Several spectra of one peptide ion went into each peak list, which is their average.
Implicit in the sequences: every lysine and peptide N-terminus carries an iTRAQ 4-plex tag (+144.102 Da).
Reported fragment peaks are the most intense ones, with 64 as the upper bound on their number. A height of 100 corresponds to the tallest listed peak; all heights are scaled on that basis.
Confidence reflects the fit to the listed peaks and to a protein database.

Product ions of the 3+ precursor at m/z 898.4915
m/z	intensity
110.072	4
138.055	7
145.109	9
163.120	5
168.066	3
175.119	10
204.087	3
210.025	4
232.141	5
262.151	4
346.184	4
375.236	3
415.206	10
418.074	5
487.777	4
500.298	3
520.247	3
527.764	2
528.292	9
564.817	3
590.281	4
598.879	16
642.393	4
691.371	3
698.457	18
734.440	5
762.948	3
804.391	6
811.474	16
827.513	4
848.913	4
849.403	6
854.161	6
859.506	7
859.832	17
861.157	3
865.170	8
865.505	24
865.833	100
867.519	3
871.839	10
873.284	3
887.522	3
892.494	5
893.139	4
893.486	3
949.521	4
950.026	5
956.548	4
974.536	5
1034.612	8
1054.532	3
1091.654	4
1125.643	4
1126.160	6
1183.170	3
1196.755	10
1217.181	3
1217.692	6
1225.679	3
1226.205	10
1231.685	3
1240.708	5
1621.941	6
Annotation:
ion	m/z
whole tag	145.109
y1	175.119
b1	232.141
y2	262.151
b2	346.184
y3	375.236
b3-H3PO4	415.206
b7-H3PO4^2+	487.777
b7-H2O^2+	527.764
b4-H3PO4	528.292
b9-H3PO4^2+	564.817
y9^2+	598.879
y10^2+	642.393
y6	698.457
y12^2+	734.440
y13^2+	762.948
y14^2+	811.474
parent-H3PO4^3+	865.833
b6-H3PO4	887.522
parent-H2O^3+	892.494
b15-H3PO4^2+	949.521
b15-H3PO4^2+ M+1	950.026
y17^2+	1034.612
y9	1196.755
b10-H3PO4	1225.679
y14	1621.941
Likeliest peptide: SNS[Phospho]ISKSPGPSSPKEPLLLSR, probability 85%; or SNSISKS[Phospho]PGPSSPKEPLLLSR, probability 10%
These differ only in where the modification sits.
Chemical formula: C106[13C]9H198N30[15N]3O38P; Matched intensity: 57%; Backbone bonds with an ion: 12 of 20; Protein match: LIM domain kinase 2 (Limk2, O54785); Residues: 287-307; Organism: Mus musculus; Residues the ladder does not order: S3-I4, S5-S7, P10-S11, P13-E15, P16-L18

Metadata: Species of origin: Mus musculus. MS/MS fragmentation: HCD.